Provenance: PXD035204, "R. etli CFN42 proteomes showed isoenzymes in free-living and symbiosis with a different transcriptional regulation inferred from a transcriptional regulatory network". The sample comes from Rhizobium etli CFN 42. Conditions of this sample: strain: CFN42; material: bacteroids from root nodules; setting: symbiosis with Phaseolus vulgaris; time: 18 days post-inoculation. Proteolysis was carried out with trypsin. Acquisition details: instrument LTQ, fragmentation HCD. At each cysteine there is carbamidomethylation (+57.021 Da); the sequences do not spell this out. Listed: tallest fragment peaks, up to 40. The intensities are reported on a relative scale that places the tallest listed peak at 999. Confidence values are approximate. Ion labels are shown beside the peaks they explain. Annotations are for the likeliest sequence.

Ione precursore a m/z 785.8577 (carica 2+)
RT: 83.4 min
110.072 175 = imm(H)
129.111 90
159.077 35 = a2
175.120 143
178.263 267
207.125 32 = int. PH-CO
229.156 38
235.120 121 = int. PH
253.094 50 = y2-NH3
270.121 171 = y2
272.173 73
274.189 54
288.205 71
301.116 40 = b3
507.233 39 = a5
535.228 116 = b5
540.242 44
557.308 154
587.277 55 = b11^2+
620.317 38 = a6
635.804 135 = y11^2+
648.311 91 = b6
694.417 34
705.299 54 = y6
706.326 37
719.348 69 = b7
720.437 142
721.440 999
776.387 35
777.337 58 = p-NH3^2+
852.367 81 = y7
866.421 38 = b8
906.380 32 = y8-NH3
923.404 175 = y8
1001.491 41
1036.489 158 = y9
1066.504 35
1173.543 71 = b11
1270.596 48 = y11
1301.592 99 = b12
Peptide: DANPHLAFSYGQHN, probability 99%
PTMs: none
Molecular formula: C69H95N21O22
Calculated monoisotopic mass: 1569.6961 Da
Mass error: +3.0 ppm
Matched intensity: 47%
Bond coverage: 7 of 13
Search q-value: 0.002
Protein match: Cytochrome p450 monooxygenase protein (RHE_PD00252, Q8KLD9)
Protein positions: 335-348
Observed mass: 1569.701 Da
Residues the ladder does not order: D1-N3, P4-H5, S9-G11, H13-N14